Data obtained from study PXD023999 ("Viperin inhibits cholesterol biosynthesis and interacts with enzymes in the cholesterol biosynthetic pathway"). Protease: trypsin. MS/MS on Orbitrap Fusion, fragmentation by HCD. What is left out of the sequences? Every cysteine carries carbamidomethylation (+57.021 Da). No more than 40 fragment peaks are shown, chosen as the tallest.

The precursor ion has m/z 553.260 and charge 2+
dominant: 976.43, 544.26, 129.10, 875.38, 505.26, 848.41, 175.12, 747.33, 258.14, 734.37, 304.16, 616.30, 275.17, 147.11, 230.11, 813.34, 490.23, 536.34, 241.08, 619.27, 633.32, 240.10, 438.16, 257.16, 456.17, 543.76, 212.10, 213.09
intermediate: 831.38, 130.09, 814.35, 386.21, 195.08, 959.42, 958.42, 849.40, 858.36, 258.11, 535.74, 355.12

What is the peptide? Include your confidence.
QENTQTEQK, 99%

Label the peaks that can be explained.
129.10 is y1-H2O, 130.09 is y1-NH3, 147.11 is y1, 230.11 is a2, 240.10 is b2-H2O, 241.08 is b2-NH3, 257.16 is y2-H2O, 258.11 is b2, 258.14 is y2-NH3, 275.17 is y2, 355.12 is b3-NH3, 386.21 is y3-H2O, 456.17 is b4-NH3, 505.26 is y4, 544.26 is prec-H2O++, 616.30 is y5-NH3, 633.32 is y5, 734.37 is y6, 813.34 is b7-H2O, 831.38 is y7-NH3, 848.41 is y7
Looks chimeric with: KTQQEGEER/2 at m/z 552.77, with 175.12 is y1, 304.16 is y2, 490.23 is y4, 619.27 is y5, 747.33 is y6, 875.38 is y7, 976.43 is y8